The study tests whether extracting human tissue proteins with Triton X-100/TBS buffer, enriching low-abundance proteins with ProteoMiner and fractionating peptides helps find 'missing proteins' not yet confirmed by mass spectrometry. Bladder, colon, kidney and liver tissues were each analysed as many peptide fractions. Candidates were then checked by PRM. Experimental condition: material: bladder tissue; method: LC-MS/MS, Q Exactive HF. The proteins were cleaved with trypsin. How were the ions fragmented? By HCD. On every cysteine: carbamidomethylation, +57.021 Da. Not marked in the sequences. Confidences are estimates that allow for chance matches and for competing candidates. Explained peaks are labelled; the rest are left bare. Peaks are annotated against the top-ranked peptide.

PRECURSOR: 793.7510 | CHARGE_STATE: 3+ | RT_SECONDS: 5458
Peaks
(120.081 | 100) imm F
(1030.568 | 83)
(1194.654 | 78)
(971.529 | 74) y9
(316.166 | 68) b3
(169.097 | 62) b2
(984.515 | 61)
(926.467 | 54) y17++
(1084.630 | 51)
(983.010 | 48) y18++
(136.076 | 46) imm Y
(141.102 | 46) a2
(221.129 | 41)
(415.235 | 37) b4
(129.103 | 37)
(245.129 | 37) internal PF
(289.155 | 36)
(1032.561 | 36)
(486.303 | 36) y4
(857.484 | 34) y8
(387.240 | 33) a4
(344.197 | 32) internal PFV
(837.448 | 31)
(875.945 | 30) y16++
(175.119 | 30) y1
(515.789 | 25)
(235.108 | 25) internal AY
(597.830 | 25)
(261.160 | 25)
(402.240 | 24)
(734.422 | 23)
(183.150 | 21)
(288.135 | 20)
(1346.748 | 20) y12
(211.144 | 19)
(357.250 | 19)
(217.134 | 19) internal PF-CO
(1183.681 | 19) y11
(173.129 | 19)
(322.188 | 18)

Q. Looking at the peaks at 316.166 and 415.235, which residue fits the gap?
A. The difference is 99.069, which corresponds to valine (V), residue mass 99.068.

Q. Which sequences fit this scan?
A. APFVLTSDMAYVINGGEKPTIR
Match confidence: firm
Close rivals: none

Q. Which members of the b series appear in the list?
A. b2, b3 and b4.

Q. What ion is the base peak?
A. The annotation at m/z 120.081 is imm F, which stands for the immonium ion of phenylalanine.